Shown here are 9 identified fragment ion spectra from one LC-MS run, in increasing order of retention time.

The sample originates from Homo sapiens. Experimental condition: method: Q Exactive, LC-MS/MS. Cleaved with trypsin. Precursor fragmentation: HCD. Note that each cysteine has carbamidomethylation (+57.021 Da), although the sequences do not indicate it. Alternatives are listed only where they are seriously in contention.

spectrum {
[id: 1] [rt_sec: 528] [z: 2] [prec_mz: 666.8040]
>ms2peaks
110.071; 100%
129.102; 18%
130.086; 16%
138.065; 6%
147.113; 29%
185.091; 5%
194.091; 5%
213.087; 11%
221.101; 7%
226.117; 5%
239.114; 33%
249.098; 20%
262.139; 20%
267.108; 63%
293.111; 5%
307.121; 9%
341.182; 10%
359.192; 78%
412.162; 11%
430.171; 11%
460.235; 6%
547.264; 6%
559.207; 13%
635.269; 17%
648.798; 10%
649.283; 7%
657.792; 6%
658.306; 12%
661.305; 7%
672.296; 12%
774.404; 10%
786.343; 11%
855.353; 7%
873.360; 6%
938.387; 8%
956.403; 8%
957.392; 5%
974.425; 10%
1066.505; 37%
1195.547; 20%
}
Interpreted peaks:
y(1) +K: 147.113
y(2) +D: 262.139
y(3) +P: 359.192
y(4) +T: 460.235
y(5) +S: 547.264
y(6) +N: 661.305
y(7) +L: 774.404
y(9) +YE: 1066.505
y(10) +E: 1195.547
b(2) +HE: 267.108
b(3) +Y: 430.171
b(4) +E: 559.207
b(5) +L: 672.296
b(6) +N: 786.343
b(7) +S: 873.360
b(8) +T: 974.425
y(1)-H2O: 129.102
y(1)-NH3: 130.086
y(3)-H2O: 341.182
b(2)-H2O: 249.098
b(3)-H2O: 412.162
b(7)-H2O: 855.353
b(8)-H2O: 956.403
b(8)-NH3: 957.392
a(2): 239.114
precursor-H2O++: 657.792
precursor-NH3++: 658.306
internal-PD-CO: 185.091
internal-PD: 213.087
internal-EY: 293.111
H immonium: 110.071
Assignment: HEYELNSTPDK 0.99
Formula: C57H85N15O22 | Species: Homo sapiens

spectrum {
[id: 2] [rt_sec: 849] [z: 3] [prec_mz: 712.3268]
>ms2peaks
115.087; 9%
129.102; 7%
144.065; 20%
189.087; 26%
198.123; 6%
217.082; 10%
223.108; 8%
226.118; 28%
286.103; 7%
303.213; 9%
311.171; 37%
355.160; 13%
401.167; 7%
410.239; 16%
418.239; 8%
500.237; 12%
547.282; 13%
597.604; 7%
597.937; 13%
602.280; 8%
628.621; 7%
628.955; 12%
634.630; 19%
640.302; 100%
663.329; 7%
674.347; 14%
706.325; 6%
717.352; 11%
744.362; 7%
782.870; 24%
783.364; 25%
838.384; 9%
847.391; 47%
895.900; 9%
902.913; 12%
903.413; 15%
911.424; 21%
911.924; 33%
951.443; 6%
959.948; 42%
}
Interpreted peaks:
y(2) +RK: 303.213
y(3) +D: 418.239
y(4) +E: 547.282
y(12)++: 717.352
y(13)++ +M: 782.870
y(14)++ +E: 847.391
y(15)++ +Q: 911.424
y(16)++ +P: 959.948
y(16)+++: 640.302
b(2) +DT: 217.082
y(1)-H2O: 129.102
y(14)-H2O++: 838.384
y(15)-NH3++: 902.913
y(16)-NH3++: 951.443
a(2): 189.087
precursor-H2O+++: 706.325
internal-PQE: 355.160
y(15)-NH3++ isotope: 903.413
y(15)++ isotope: 911.924
Assignment: DTPQEMEQTRSAVDEDRK 0.90
Formula: C84H139N27O36S | Species: Homo sapiens

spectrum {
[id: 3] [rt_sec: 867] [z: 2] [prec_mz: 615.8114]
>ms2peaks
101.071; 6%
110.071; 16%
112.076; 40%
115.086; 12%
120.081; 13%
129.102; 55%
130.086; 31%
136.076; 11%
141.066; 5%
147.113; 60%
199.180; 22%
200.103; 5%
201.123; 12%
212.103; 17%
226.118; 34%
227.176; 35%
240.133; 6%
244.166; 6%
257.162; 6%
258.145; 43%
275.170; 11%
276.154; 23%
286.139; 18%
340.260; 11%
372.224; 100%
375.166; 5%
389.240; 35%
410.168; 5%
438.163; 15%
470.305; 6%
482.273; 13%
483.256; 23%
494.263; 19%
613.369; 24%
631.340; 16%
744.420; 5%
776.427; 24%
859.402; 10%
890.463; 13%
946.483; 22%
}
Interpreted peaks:
y(1) +K: 147.113
y(2) +Q: 275.170
y(3) +P: 372.224
y(5) +IQ: 613.369
y(6) +Y: 776.427
y(7) +N: 890.463
y(8)++ +P: 494.263
b(8): 859.402
y(1)-H2O: 129.102
y(1)-NH3: 130.086
y(2)-H2O: 257.162
y(2)-NH3: 258.145
y(4)-H2O: 482.273
y(4)-NH3: 483.256
b(5)-NH3: 438.163
internal-PN: 212.103
internal-QP: 226.118
internal-PNY: 375.166
Q immonium: 101.071
Y immonium: 136.076
Assignment: AN[+0.9840]GPNYIQPQK 0.99
Formula: C54H83N15O18 | Species: Homo sapiens

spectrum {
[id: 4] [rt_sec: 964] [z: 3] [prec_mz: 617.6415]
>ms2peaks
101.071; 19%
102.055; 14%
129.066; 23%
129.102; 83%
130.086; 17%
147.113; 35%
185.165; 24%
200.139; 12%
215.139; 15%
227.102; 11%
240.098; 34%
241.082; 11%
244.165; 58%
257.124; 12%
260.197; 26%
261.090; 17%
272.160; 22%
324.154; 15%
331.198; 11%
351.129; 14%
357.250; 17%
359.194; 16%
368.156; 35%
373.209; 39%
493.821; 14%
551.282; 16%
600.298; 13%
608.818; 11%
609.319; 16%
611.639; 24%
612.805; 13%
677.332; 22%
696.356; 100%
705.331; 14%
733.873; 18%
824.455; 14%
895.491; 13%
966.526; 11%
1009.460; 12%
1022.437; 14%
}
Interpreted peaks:
y(1) +K: 147.113
y(3) +PE: 373.209
y(6) +PPE: 696.356
y(7) +K: 824.455
y(8) +A: 895.491
y(9) +A: 966.526
y(11)++ +EE: 612.805
y(12)++ +E: 677.332
y(13)++ +L: 733.873
b(2) +QQ: 257.124
y(1)-H2O: 129.102
y(1)-NH3: 130.086
b(2)-NH3: 240.098
b(3)-NH3: 368.156
b(9)-H2O: 1009.460
a(1): 101.071
precursor-H2O+++: 611.639
internal-AK: 200.139
internal-PE: 227.102
internal-PPE: 324.154
E immonium: 102.055
Assignment: QQQLEEEAAKPPEPEK 0.99
Formula: C79H127N21O30

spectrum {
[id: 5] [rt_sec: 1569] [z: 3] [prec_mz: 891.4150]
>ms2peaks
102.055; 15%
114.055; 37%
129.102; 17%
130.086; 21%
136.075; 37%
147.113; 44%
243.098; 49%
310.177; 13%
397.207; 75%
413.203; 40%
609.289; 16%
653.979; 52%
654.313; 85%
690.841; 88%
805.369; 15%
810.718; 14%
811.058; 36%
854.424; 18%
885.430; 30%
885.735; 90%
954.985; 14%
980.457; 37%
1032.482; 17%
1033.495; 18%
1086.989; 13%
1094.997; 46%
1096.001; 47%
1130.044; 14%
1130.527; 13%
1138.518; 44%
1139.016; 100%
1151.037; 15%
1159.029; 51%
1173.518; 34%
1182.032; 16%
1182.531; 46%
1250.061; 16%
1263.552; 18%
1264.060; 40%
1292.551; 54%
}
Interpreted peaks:
y(1) +K: 147.113
y(2) +Y: 310.177
y(3) +S: 397.207
y(5) +PD: 609.289
y(13)++: 690.841
y(16)++ +GGD: 805.369
y(19)++ +GHR: 980.457
y(22)++ +GGD: 1094.997
y(23)++ +A: 1130.527
y(24)++ +G: 1159.029
y(25)+++ +L: 810.718
b(1) +[+42.0106]-A: 114.055
b(2) +E: 243.098
b(4) +LG: 413.203
b(14): 1292.551
b(22)++: 1032.482
b(24)++ +PD: 1138.518
b(25)++ +S: 1182.032
b(26)++ +Y: 1263.552
y(1)-H2O: 129.102
y(1)-NH3: 130.086
b(25)-NH3++: 1173.518
precursor-NH3+++: 885.735
E immonium: 102.055
Y immonium: 136.075
y(25)+++ isotope: 811.058
b(24)++ isotope: 1139.016
b(26)++ isotope: 1264.060
Assignment: [+42.0106]-AELGAGGDGHRGGDGAVRSETAPDSYK 0.90
Formula: C109H170N36O43 | Species: Homo sapiens

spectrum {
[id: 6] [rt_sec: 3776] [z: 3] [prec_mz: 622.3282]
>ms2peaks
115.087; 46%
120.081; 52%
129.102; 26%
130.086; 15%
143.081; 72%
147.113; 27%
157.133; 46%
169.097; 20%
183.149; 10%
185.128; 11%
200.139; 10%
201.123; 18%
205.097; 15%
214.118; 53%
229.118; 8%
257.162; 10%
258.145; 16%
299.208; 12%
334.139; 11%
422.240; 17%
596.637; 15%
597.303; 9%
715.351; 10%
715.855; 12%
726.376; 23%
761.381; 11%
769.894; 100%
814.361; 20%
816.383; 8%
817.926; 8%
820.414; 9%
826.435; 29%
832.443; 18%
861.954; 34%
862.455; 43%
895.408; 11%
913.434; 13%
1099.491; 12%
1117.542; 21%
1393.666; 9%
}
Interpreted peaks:
y(1) +K: 147.113
y(3) +FQ: 422.240
y(7): 895.408
y(12)++: 726.376
y(13)++ +S: 769.894
y(14)++ +I: 826.435
y(15)++ +A: 861.954
b(2) +AA: 143.081
b(3) +A: 214.118
y(1)-H2O: 129.102
y(1)-NH3: 130.086
y(2)-H2O: 257.162
y(2)-NH3: 258.145
y(13)-NH3++: 761.381
y(14)-NH3++: 817.926
a(2): 115.087
internal-AI-CO: 157.133
internal-AI: 185.128
internal-IS: 201.123
F immonium: 120.081
y(15)++ isotope: 862.455
Assignment: AAAISTSRVLTQEDFQK 0.90
Formula: C80H133N23O28 | Species: Homo sapiens

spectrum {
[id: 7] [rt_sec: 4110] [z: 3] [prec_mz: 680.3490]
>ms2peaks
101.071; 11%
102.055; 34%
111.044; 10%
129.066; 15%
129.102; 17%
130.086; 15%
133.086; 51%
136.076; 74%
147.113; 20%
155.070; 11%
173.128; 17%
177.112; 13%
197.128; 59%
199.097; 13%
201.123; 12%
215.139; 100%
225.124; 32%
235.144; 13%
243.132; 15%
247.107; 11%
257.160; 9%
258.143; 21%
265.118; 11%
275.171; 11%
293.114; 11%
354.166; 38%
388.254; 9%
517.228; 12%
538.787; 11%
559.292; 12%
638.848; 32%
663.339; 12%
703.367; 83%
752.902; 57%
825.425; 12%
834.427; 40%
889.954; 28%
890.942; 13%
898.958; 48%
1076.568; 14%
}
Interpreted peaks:
y(1) +K: 147.113
y(2) +Q: 275.171
y(3) +I: 388.254
y(9): 1076.568
y(9)++: 538.787
y(11)++ +TV: 638.848
y(12)++ +E: 703.367
y(13)++ +V: 752.902
y(14)++ +Y: 834.427
y(15)++ +E: 898.958
b(2) +EI: 243.132
y(1)-H2O: 129.102
y(1)-NH3: 130.086
y(2)-H2O: 257.160
y(2)-NH3: 258.143
y(14)-H2O++: 825.425
y(15)-H2O++: 889.954
b(2)-H2O: 225.124
b(3)-H2O: 354.166
b(4)-H2O: 517.228
a(1): 102.055
a(2): 215.139
internal-TV-CO: 173.128
internal-TV: 201.123
internal-EY-CO: 265.118
internal-EY: 293.114
Q immonium: 101.071
Y immonium: 136.076
Assignment: EIEYVETVTSRQSEIQK 0.99
Formula: C87H143N23O33 | Species: Homo sapiens

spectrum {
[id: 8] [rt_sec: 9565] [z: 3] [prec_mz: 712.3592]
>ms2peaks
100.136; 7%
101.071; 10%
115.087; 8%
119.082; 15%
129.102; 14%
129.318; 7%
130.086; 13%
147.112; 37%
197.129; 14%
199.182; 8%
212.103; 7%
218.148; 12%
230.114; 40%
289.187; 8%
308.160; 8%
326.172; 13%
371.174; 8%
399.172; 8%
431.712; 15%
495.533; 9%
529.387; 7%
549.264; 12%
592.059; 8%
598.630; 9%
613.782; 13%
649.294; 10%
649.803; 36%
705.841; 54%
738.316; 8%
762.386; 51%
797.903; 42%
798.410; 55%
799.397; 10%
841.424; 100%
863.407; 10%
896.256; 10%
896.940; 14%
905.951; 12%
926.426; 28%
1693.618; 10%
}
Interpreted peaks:
y(1) +K: 147.112
y(2) +A: 218.148
y(3) +A: 289.187
y(10)++: 549.264
y(11)++ +E: 613.782
y(12)++ +A: 649.294
y(13)++ +L: 705.841
y(14)++ +L: 762.386
y(15)++ +A: 797.903
y(16)++ +S: 841.424
b(3) +[-17.0265]-QIT: 326.172
y(1)-H2O: 129.102
y(1)-NH3: 130.086
y(17)-NH3++: 896.940
b(3)-H2O: 308.160
a(2): 197.129
internal-TQ-H2O: 212.103
internal-TQ: 230.114
Q immonium: 101.071
y(15)++ isotope: 798.410
Assignment: [-17.0265]-QITQSALLAEARSDYSEAAK 0.99
Formula: C91H147N25O34 | Species: Homo sapiens

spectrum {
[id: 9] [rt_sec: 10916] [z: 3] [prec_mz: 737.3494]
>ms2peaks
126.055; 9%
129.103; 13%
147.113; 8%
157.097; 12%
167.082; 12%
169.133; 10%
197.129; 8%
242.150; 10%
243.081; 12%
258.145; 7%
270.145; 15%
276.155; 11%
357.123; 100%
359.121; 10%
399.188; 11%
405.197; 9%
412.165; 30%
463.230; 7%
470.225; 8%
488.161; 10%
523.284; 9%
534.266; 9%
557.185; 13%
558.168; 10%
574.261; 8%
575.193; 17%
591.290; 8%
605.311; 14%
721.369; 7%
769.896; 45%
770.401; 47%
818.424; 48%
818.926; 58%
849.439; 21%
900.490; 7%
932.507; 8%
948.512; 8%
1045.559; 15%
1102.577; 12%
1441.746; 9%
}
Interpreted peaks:
y(1) +K: 147.113
y(2) +E: 276.155
y(3) +E: 405.197
y(5) +SI: 605.311
y(7) +IM: 849.439
y(8) +V: 948.512
y(9) +P: 1045.559
y(9)++: 523.284
y(10) +G: 1102.577
y(14): 1441.746
y(14)++: 721.369
y(15)++ +P: 769.896
y(16)++ +P: 818.424
b(2) +[-17.0265]-QM: 243.081
b(3) +N: 357.123
b(4) +M: 488.161
b(5) +S: 575.193
y(1)-H2O: 129.103
y(2)-H2O: 258.145
b(5)-H2O: 557.185
b(5)-NH3: 558.168
internal-PV-CO: 169.133
internal-PV: 197.129
internal-PPPGN: 463.230
internal-PPPGNA: 534.266
y(15)++ isotope: 770.401
y(16)++ isotope: 818.926
Assignment: [-17.0265]-QMNMSPPPGNAGPVIMSIEEK 0.99
Formula: C94H152N24O31S3 | Species: Homo sapiens